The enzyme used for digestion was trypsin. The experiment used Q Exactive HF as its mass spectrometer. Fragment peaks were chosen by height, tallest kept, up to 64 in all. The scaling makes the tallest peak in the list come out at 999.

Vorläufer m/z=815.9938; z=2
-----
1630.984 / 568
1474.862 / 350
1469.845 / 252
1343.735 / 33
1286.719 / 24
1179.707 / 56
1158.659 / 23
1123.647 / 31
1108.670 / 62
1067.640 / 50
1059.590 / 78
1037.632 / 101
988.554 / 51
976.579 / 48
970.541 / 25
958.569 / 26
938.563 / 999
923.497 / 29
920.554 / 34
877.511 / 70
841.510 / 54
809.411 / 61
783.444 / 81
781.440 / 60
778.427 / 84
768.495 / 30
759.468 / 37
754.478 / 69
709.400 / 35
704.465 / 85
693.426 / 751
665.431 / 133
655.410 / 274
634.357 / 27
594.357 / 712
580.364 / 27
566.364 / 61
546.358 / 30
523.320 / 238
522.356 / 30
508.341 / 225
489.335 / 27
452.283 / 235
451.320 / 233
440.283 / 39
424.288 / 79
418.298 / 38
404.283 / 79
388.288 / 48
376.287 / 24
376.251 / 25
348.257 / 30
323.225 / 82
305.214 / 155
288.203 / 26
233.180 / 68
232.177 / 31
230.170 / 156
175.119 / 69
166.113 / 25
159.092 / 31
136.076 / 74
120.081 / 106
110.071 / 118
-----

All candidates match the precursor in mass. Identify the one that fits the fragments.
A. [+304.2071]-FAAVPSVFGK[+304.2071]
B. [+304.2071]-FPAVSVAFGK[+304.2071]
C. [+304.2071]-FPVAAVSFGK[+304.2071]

The answer is A.

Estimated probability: 99%
Interpreted peaks:
451.320 y1
508.341 y2
655.410 y3
754.478 y4
841.510 y5
938.563 y6
1037.632 y7
1108.670 y8
1179.707 y9
452.283 b1
523.320 b2
594.357 b3
693.426 b4
877.511 b6
976.579 b7
1123.647 b8
920.554 y6-H2O
958.569 b7-H2O
424.288 a1
566.364 a3
665.431 a4
1630.984 precursor
120.081 imm(F)
305.214 intact tag